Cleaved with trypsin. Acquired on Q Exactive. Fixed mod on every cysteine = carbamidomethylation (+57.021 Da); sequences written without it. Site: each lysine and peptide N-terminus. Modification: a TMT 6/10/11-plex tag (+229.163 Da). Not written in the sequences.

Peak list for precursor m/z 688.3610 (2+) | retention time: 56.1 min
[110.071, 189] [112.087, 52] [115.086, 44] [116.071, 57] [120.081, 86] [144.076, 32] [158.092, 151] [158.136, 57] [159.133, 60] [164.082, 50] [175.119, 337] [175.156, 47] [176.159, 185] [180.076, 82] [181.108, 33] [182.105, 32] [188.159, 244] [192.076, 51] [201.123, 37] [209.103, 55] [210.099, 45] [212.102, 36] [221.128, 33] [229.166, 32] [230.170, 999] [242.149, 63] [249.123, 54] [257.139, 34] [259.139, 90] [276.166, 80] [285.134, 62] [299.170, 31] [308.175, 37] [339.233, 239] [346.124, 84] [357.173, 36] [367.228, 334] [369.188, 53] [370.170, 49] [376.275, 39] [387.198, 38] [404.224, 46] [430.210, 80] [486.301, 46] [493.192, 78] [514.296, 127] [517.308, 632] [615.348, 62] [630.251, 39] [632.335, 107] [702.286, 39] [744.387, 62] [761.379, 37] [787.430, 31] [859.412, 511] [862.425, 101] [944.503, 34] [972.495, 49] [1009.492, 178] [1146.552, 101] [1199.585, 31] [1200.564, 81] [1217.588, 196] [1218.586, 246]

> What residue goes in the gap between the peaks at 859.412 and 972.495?
Peak-to-peak difference 113.083; matches leucine or isoleucine (L/I), residue mass 113.084.

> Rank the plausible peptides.
HFTEDIQTR
Confidence: 0.99

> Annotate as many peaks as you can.
110.071 (immonium H), 112.087 (immonium R-NH3), 120.081 (immonium F), 158.092 (y1-NH3), 175.119 (y1), 221.128 (internal-FT-CO), 230.170 (tag ion), 242.149 (internal-IQ), 249.123 (internal-FT), 259.139 (y2-NH3), 276.166 (y2), 339.233 (a1), 346.124 (internal-TED), 357.173 (internal-DIQ), 367.228 (b1), 387.198 (y3-NH3), 404.224 (y3), 430.210 (b5^2), 486.301 (a2), 493.192 (internal-FTED), 514.296 (b2), 517.308 (y4), 615.348 (b3), 632.335 (y5), 744.387 (b4), 761.379 (y6), 859.412 (b5), 862.425 (y7), 944.503 (a6), 972.495 (b6), 1009.492 (y8)

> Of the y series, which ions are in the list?
y1, y2, y3, y4, y5, y6, y7 and y8.